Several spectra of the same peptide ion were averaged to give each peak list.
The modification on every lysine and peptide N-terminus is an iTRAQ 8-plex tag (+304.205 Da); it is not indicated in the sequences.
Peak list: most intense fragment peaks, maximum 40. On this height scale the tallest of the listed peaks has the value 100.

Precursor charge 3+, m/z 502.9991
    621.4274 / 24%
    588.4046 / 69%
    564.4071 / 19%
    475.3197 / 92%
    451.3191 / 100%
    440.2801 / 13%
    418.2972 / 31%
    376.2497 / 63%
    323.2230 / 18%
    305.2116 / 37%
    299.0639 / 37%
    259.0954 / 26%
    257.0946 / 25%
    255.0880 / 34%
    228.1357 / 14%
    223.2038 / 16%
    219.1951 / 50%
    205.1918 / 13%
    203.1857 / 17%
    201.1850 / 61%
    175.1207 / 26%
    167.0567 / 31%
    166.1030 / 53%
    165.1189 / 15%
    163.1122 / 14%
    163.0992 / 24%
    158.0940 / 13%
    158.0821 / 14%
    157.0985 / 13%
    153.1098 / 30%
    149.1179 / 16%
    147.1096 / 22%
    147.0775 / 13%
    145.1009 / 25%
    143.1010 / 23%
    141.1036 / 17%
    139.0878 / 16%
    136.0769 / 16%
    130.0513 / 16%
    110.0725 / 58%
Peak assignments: 451.3191 = y1; 564.4071 = y2; 621.4274 = y3; 376.2497 = b1; 475.3197 = b2; 588.4046 = b3; 305.2116 = intact tag
ID: AVILNAGIK
Assignment confidence: high, 99%
Mods: only the fixed ones
Calculated mass: 1505.9755 Da
Explained intensity: 33%
Cleavages seen: 6 of 8
From protein: DNA helicase IV (helD, P15038)
Location: 20-28
Order not fixed by the main ion series: L4-A6

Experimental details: Organism of origin: Escherichia coli. Ions fragmented via HCD.